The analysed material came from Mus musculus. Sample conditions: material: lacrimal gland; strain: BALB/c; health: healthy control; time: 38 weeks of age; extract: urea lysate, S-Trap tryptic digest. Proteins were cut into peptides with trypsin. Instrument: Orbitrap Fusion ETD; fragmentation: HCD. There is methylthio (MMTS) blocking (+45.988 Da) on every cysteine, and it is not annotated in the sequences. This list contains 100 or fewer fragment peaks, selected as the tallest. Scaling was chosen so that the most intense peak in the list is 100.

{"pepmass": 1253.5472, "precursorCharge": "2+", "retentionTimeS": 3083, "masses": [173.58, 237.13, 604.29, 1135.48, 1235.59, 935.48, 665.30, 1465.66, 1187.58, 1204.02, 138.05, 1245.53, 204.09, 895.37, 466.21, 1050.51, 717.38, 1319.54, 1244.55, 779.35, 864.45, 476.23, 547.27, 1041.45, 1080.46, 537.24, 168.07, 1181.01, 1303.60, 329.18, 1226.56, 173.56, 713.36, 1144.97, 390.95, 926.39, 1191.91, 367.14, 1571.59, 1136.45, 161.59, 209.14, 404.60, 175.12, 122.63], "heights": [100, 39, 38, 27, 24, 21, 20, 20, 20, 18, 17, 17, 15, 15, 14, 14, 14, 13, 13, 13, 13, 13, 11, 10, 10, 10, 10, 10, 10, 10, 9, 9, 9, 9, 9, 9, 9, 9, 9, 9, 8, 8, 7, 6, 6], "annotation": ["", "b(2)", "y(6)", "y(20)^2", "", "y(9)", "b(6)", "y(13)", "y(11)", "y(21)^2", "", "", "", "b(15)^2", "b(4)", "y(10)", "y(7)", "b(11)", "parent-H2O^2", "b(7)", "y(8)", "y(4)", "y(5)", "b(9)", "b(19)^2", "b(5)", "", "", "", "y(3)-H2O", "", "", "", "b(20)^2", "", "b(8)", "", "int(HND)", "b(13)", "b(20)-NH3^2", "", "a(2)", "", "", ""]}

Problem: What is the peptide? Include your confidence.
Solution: VHNDAQNFDYDHDAFLGAEEAK (99%)

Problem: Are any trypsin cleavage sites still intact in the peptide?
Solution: No site was missed.

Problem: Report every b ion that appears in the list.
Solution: b2, b4, b5, b6, b7, b8, b9, b11, b13, b15, b19 and b20.

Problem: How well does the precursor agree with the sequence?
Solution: The computed m/z is 1253.5489; the error is therefore -1.4 ppm.